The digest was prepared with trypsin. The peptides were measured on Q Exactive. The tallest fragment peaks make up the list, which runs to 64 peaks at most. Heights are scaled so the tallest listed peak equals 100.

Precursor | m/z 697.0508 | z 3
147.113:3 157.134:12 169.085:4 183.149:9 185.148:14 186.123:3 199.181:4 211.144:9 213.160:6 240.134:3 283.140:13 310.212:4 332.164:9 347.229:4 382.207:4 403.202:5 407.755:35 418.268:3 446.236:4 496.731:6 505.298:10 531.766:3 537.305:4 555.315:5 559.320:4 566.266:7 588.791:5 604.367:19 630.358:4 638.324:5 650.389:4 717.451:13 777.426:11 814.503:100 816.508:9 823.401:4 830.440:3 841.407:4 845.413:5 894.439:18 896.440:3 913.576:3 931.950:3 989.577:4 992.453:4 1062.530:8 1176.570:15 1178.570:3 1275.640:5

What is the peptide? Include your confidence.
ALM(+15.99)AYKEAPANVPLVSASIK
Match confidence: firm, 99%

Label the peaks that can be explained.
147.11: y1+ | 157.13: a2+ | 183.15: PL-CO internal | 211.14: PL internal | 213.16: LV internal | 240.13: APA internal | 283.14: PAN internal | 310.21: VPL internal | 332.16: b3+ | 347.23: y3+ | 382.21: PANV internal | 403.20: b4+ | 407.76: y8++ | 418.27: y4+ | 505.30: y5+ | 531.77: b10++ | 555.32: PLVSAS internal | 566.27: b5+ | 588.79: b11++ | 604.37: y6+ | 630.36: b6-CH4SO+ | 638.32: b12++ | 717.45: y7+ | 814.50: y8+ | 823.40: b7+ | 830.44: b8-CH4SO+ | 894.44: b8+ | 913.58: y9+ | 1062.53: b10+ | 1176.57: b11+ | 1275.64: b12+

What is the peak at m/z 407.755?
The ion at m/z 407.755 is y8++, corresponding to the last 8 residues (PLVSASIK), charge 2+.

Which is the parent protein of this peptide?
Vitellogenin B1 (vtg b1, Q7SZF6), residues 715 to 734; it is shared, with other genes numbering 1.

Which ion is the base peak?
Peak at m/z 814.503, assigned y8+: the last 8 residues (PLVSASIK), charge 1+.